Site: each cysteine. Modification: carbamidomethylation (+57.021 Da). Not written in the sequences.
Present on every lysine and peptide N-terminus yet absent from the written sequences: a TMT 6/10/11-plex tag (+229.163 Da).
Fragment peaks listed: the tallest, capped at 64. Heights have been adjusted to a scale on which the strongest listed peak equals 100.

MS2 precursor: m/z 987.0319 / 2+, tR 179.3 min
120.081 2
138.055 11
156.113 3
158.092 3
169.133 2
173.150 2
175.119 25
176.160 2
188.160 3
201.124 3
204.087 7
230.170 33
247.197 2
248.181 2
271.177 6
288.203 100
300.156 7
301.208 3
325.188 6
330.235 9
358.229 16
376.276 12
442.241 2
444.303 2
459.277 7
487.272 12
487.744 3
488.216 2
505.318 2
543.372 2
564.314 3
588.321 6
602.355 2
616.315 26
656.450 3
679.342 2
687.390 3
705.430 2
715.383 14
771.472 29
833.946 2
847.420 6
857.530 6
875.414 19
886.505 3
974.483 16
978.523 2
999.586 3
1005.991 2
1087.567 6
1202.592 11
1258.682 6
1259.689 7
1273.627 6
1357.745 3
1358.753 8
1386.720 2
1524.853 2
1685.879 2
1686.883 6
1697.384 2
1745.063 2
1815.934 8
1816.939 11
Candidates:
1. QEEVCVIDALLADIR (near certain)
Formula: C82[13C]4H146N21[15N]O28S
Monoisotopic mass: 1972.0502 Da
Matched intensity: 74%
Protein match: Inverted formin-2 (INF2, Q27J81)
Location: 967-981
Order taken from the database: L11-D13
Ions assigned: {"y1": 175.119, "y2": 288.203, "y7": 771.472, "y8": 886.505, "y9": 999.586, "y11": 1258.682, "y12": 1357.745, "b1": 358.229, "b2": 487.272, "b3": 616.315, "b4": 715.383, "b5": 875.414, "b6": 974.483, "b7": 1087.567, "b8": 1202.592, "b9": 1273.627, "b10": 1386.720, "b13": 1685.879, "y1-17": 158.092, "y2-17": 271.177, "a1": 330.235, "a2": 459.277, "a3": 588.321, "a4": 687.390, "a5": 847.420, "parent-17^2+": 978.523, "int(IDA)": 300.156, "int(EVCV)": 488.216, "intact tag": 230.170, "y11 isotope": 1259.689}

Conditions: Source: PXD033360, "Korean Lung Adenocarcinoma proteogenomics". Material from Homo sapiens was analysed. Experimental condition: material: lung tissue; clinical group: never-smoker lung adenocarcinoma without EGFR or ALK alteration; extract: tryptic peptides, high-pH reversed-phase fraction, global proteome; fraction: 5. Proteolysis was carried out with trypsin. Acquisition details: instrument Q Exactive, fragmentation HCD.